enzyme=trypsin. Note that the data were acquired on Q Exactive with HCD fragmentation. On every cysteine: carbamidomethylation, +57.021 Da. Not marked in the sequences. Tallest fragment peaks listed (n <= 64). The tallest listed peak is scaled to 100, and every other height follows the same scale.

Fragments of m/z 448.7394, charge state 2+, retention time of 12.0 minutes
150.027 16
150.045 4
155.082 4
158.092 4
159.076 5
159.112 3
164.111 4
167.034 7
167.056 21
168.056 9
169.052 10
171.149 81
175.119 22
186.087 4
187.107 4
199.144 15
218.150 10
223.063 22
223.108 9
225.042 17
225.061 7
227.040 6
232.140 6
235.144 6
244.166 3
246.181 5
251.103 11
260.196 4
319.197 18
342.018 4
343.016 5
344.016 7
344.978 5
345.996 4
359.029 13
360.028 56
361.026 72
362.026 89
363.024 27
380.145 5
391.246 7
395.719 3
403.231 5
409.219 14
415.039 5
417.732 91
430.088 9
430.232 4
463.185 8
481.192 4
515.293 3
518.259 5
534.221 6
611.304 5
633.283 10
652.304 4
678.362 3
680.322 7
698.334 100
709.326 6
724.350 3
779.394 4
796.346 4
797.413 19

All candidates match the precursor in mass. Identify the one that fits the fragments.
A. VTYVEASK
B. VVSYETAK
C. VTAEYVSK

VVSYETAK, listed as B. Series b and y, matched ions: 1 for A, 5 for B and 1 for C.

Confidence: 0.99
Annotation: 171.149 [a2], 199.144 [b2], 218.150 [y2], 319.197 [y3], 380.145 [int SYE], 430.232 [y4-H2O], 481.192 [int SYET], 611.304 [y5], 680.322 [y6-H2O], 698.334 [y6], 779.394 [y7-H2O]
Likely also present: VYDDEVR (2+, m/z 448.21): 175.119 [y1], 403.231 [y3], 518.259 [y4], 633.283 [y5], 796.346 [y6]